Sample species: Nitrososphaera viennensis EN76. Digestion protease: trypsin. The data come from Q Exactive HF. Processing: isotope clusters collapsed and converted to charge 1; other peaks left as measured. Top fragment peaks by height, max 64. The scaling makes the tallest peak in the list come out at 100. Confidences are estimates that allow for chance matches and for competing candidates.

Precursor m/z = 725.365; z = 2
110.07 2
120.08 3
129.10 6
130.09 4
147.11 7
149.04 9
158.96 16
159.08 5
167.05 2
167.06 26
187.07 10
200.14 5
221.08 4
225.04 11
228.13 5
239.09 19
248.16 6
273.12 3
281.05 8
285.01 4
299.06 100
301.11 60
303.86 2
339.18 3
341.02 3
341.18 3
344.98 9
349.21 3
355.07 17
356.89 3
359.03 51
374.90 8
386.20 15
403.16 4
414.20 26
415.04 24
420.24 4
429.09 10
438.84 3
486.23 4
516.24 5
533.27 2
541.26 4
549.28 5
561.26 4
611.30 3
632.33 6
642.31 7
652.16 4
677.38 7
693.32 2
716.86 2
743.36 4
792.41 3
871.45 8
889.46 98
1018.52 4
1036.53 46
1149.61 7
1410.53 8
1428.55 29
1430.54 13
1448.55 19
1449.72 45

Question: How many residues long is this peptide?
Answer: The peptide has 13 residues.

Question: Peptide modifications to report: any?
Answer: No, none to report.

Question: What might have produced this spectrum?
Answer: DANLFPDKEATTK
Assignment confidence: 0.99
Not ruled out: none close

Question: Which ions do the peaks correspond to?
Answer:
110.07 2 unassigned
120.08 3 Imm-F
129.10 6 y1-H2O
130.09 4 y1-NH3
147.11 7 y1
149.04 9 unassigned
158.96 16 unassigned
159.08 5 a2
167.05 2 unassigned
167.06 26 unassigned
187.07 10 b2
200.14 5 unassigned
221.08 4 unassigned
225.04 11 unassigned
228.13 5 unassigned
239.09 19 unassigned
248.16 6 y2
273.12 3 a3
281.05 8 unassigned
285.01 4 unassigned
299.06 100 unassigned
301.11 60 b3
303.86 2 unassigned
339.18 3 unassigned
341.02 3 unassigned
341.18 3 int(PDK)
344.98 9 unassigned
349.21 3 y3
355.07 17 unassigned
356.89 3 unassigned
359.03 51 unassigned
374.90 8 unassigned
386.20 15 a4
403.16 4 unassigned
414.20 26 b4
415.04 24 unassigned
420.24 4 y4
429.09 10 unassigned
438.84 3 unassigned
486.23 4 unassigned
516.24 5 unassigned
533.27 2 a5
541.26 4 int(PDKEA)
549.28 5 y5
561.26 4 b5
611.30 3 unassigned
632.33 6 y11^2
642.31 7 int(PDKEAT)
652.16 4 unassigned
677.38 7 y6
693.32 2 unassigned
716.86 2 unassigned
743.36 4 unassigned
792.41 3 y7
871.45 8 y8-H2O
889.46 98 y8
1018.52 4 y9-H2O
1036.53 46 y9
1149.61 7 y10
1410.53 8 unassigned
1428.55 29 unassigned
1430.54 13 unassigned
1448.55 19 unassigned
1449.72 45 parent

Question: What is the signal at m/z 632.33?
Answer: The peak at m/z 632.33 belongs to y11^2, i.e. the last 11 residues (NLFPDKEATTK), charge 2+.